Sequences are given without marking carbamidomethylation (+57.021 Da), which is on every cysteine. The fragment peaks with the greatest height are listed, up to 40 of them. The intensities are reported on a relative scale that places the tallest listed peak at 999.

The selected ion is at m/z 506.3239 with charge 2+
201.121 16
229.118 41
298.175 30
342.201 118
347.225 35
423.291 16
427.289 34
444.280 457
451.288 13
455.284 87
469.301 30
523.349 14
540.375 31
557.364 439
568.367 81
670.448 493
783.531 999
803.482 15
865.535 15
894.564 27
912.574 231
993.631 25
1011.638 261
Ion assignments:
347.225	y2 +K[Lactyl]K
444.280	y3 +P
557.364	y4 +L
670.448	y5 +L
783.531	y6 +L
912.574	y7 +E
229.118	b2 +VE
342.201	b3 +L
455.284	b4 +L
568.367	b5 +L
865.535	b7 +PK[Lactyl]
894.564	y7-H2O
201.121	a2
427.289	a4
540.375	a5
1011.638	p
298.175	internal-PK[Lactyl]
469.301	internal-ELLL
Putative peptide: VELLLPK[Lactyl]K, probability 75%
Measured neutral mass: 1010.633 Da

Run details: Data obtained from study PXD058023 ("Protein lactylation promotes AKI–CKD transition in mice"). Organism: Mus musculus. Sample details: material: kidney. Cleavage enzyme: trypsin. These spectra were measured on timsTOF Pro. Fragment peaks have been charge-reduced to 1+ wherever their charge could be determined.